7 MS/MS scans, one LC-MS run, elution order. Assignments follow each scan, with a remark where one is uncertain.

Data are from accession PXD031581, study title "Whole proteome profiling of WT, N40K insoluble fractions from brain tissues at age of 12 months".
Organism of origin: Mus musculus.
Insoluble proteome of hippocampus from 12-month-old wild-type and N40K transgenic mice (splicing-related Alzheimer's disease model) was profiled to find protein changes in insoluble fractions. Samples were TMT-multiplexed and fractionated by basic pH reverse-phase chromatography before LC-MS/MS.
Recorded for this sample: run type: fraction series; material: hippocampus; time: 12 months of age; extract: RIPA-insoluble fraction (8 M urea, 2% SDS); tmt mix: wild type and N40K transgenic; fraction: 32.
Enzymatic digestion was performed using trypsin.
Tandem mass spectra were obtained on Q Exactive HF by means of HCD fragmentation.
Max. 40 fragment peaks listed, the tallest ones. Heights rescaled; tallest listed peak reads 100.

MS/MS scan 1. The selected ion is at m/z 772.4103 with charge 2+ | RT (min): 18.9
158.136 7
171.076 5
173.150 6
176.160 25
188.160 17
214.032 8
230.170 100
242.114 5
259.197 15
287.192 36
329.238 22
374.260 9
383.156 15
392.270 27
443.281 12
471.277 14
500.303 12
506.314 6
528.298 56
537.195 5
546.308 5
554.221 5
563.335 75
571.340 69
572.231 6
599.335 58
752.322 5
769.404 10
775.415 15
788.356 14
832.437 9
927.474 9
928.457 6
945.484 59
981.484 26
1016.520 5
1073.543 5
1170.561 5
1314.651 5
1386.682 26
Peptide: unknown

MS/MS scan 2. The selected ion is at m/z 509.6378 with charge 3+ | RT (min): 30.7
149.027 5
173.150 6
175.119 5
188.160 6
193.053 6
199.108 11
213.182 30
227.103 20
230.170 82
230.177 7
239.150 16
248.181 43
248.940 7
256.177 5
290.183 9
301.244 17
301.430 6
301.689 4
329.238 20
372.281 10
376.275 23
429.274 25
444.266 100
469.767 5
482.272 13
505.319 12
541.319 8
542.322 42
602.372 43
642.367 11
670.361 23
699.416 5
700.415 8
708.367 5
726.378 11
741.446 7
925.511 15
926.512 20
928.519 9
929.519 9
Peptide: [TMT6plex]-VDPEVRPEK[TMT6plex]
Certainty: 98%
Alternatives: none close
PTMs: a TMT 6/10/11-plex tag on the N-terminus and a TMT 6/10/11-plex tag on K9
Precursor mass error: +3.0 ppm
Identified fragments:
149.027 5 ?
173.150 6 ?
175.119 5 ?
188.160 6 ?
193.053 6 ?
199.108 11 internal-PE-CO
213.182 30 ?
227.103 20 internal-PE
230.170 82 whole tag
230.177 7 ?
239.150 16 ?
248.181 43 ?
248.940 7 ?
256.177 5 internal-VR
290.183 9 ?
301.244 17 a1
301.430 6 ?
301.689 4 y3(2+)
329.238 20 b1
372.281 10 ?
376.275 23 y1
429.274 25 y5(2+)
444.266 100 b2
469.767 5 ?
482.272 13 internal-PEVR
505.319 12 y2
541.319 8 b3
542.322 42 y7(2+)
602.372 43 y3
642.367 11 a4
670.361 23 b4
699.416 5 ?
700.415 8 ?
708.367 5 internal-PEVRPE
726.378 11 ?
741.446 7 y4-NH3
925.511 15 ?
926.512 20 ?
928.519 9 ?
929.519 9 ?

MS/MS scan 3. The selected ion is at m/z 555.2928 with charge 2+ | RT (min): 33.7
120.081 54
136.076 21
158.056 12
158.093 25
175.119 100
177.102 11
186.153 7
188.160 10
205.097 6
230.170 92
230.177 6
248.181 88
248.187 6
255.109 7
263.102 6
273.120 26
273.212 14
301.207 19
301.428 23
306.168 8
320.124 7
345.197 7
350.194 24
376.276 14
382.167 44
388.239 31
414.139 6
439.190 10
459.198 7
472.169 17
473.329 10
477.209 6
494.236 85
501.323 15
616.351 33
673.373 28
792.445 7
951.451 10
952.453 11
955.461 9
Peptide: [TMT6plex]-ASIDGFDR
Certainty: 90%
Alternatives: none close
PTMs: a TMT 6/10/11-plex tag on the N-terminus
Precursor mass error: -0.5 ppm
Identified fragments:
120.081 54 immonium F
136.076 21 ?
158.056 12 ?
158.093 25 y1-NH3
175.119 100 y1
177.102 11 internal-GF-CO
186.153 7 ?
188.160 10 ?
205.097 6 internal-GF
230.170 92 whole tag
230.177 6 ?
248.181 88 ?
248.187 6 ?
255.109 7 ?
263.102 6 internal-FD
273.120 26 y2-NH3
273.212 14 a1
301.207 19 b1
301.428 23 ?
306.168 8 ?
320.124 7 internal-DGF
345.197 7 ?
350.194 24 ?
376.276 14 ?
382.167 44 ?
388.239 31 b2
414.139 6 ?
439.190 10 ?
459.198 7 ?
472.169 17 ?
473.329 10 a3
477.209 6 y4-NH3
494.236 85 y4
501.323 15 b3
616.351 33 b4
673.373 28 b5
792.445 7 ?
951.451 10 ?
952.453 11 ?
955.461 9 ?

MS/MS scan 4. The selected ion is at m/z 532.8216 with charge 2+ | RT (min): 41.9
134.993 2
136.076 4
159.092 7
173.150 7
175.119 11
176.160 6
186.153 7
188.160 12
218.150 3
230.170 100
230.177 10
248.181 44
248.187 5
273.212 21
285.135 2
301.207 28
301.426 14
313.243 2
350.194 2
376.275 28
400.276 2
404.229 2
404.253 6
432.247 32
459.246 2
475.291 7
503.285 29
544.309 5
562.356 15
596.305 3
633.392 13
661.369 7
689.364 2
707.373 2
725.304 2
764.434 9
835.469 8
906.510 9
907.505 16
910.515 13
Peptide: no reliable match

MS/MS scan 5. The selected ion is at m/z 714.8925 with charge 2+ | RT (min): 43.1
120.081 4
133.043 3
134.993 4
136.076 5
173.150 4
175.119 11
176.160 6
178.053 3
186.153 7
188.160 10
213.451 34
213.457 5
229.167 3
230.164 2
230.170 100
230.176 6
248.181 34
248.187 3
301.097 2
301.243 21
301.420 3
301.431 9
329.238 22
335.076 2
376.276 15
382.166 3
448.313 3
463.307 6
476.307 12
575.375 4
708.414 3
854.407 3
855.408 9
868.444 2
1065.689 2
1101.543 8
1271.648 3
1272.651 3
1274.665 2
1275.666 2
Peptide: [TMT6plex]-VFVC[Carbamidomethyl]C[Carbamidomethyl]ASK[TMT6plex]
Certainty: 65%
Alternatives: another sequence or form (35%)
Identified fragments:
120.081 4 immonium F
133.043 3 immonium C(cam)
134.993 4 ?
136.076 5 ?
173.150 4 ?
175.119 11 ?
176.160 6 ?
178.053 3 ?
186.153 7 ?
188.160 10 ?
213.451 34 ?
213.457 5 ?
229.167 3 ?
230.164 2 ?
230.170 100 whole tag
230.176 6 ?
248.181 34 ?
248.187 3 ?
301.097 2 ?
301.243 21 a1
301.420 3 ?
301.431 9 ?
329.238 22 b1
335.076 2 ?
376.276 15 y1
382.166 3 ?
448.313 3 a2
463.307 6 y2
476.307 12 b2
575.375 4 b3
708.414 3 ?
854.407 3 y5
855.408 9 ?
868.444 2 ?
1065.689 2 ?
1101.543 8 ?
1271.648 3 ?
1272.651 3 ?
1274.665 2 ?
1275.666 2 ?

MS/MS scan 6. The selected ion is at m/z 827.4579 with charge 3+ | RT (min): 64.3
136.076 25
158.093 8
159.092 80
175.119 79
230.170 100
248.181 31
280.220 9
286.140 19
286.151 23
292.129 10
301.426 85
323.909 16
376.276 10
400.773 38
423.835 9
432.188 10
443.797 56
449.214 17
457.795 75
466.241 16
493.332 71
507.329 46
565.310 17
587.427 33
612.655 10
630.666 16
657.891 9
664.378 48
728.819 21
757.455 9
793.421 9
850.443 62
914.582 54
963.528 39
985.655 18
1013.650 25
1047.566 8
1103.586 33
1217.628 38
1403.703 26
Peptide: [TMT6plex]-K[TMT6plex]VNNVWNGM[Oxidation]IGEVVYQR
Certainty: 99%
Alternatives: none close
PTMs: a TMT 6/10/11-plex tag on the N-terminus, a TMT 6/10/11-plex tag on K1 and oxidation on M9
Precursor mass error: +4.3 ppm
Identified fragments:
136.076 25 immonium Y
158.093 8 y1-NH3
159.092 80 immonium W
175.119 79 y1
230.170 100 whole tag
248.181 31 ?
280.220 9 ?
286.140 19 internal-GEV
286.151 23 y2-NH3
292.129 10 internal-YQ
301.426 85 ?
323.909 16 ?
376.276 10 ?
400.773 38 b3(2+)
423.835 9 ?
432.188 10 internal-NGM[Oxidation]I
443.797 56 ?
449.214 17 y3-NH3
457.795 75 b4(2+)
466.241 16 y3
493.332 71 ?
507.329 46 b5(2+)
565.310 17 y4
587.427 33 b1
612.655 10 ?
630.666 16 ?
657.891 9 ?
664.378 48 y5
728.819 21 ?
757.455 9 ?
793.421 9 y6
850.443 62 y7
914.582 54 b4
963.528 39 y8
985.655 18 a5
1013.650 25 b5
1047.566 8 ?
1103.586 33 y10-CH4SO
1217.628 38 y11-CH4SO
1403.703 26 y12-CH4SO

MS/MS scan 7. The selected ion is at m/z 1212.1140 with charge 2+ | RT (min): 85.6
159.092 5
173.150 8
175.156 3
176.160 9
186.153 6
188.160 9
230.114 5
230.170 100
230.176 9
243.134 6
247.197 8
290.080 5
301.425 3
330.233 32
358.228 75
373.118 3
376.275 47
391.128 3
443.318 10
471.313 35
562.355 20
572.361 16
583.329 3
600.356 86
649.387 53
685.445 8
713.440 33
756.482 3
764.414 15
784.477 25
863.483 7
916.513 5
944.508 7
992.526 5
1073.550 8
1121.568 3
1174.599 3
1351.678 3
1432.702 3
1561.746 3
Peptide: [TMT6plex]-QLELAC[Carbamidomethyl]ETQEEVDSWK[TMT6plex]
Certainty: 99%
Alternatives: none close
PTMs: a TMT 6/10/11-plex tag on the N-terminus, carbamidomethylation on C6 and a TMT 6/10/11-plex tag on K16
Precursor mass error: +1.8 ppm
Identified fragments:
159.092 5 immonium W
173.150 8 ?
175.156 3 ?
176.160 9 ?
186.153 6 ?
188.160 9 ?
230.114 5 internal-TQ
230.170 100 whole tag
230.176 9 ?
243.134 6 internal-LE
247.197 8 ?
290.080 5 internal-C[Carbamidomethyl]E
301.425 3 ?
330.233 32 a1
358.228 75 b1
373.118 3 internal-C[Carbamidomethyl]ET-H2O
376.275 47 y1
391.128 3 internal-C[Carbamidomethyl]ET
443.318 10 a2
471.313 35 b2
562.355 20 y2
572.361 16 a3
583.329 3 b3-NH3
600.356 86 b3
649.387 53 y3
685.445 8 a4
713.440 33 b4
756.482 3 a5
764.414 15 y4
784.477 25 b5
863.483 7 y5
916.513 5 a6
944.508 7 b6
992.526 5 y6
1073.550 8 b7
1121.568 3 y7
1174.599 3 b8
1351.678 3 ?
1432.702 3 ?
1561.746 3 ?